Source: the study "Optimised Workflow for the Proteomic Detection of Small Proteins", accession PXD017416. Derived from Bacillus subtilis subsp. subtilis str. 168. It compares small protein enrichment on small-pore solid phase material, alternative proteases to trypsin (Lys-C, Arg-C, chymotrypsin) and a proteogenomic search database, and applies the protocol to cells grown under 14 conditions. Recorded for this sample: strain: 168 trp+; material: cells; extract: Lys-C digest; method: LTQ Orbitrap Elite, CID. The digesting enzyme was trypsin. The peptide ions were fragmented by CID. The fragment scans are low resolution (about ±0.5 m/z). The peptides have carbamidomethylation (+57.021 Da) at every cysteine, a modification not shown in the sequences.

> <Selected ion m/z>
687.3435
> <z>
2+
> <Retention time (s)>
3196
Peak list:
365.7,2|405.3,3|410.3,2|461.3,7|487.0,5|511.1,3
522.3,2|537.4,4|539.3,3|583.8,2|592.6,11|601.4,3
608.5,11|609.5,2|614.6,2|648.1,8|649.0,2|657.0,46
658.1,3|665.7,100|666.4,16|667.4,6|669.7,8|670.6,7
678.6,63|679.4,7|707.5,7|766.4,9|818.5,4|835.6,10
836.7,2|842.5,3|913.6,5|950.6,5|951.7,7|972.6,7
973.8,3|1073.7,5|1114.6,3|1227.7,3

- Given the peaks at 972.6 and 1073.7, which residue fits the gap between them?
  The difference is 101.1, which corresponds to threonine (T), residue mass 101.0.

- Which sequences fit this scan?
  [+43.0058]-EQTHQVFSNLK [85%]

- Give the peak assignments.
  461.3	y4
487.0	y8^2+
522.3	b4-17
537.4	y9^2+
539.3	b4
592.6	y10-18^2+
601.4	y10^2+
608.5	y5
609.5	y5 iso1
667.4	b5
678.6	prec-18^2+
707.5	y6
766.4	b6
818.5	y7-17
835.6	y7
836.7	y7 iso1
913.6	b7
972.6	y8
973.8	y8 iso1
1073.7	y9
1114.6	b9
1227.7	b10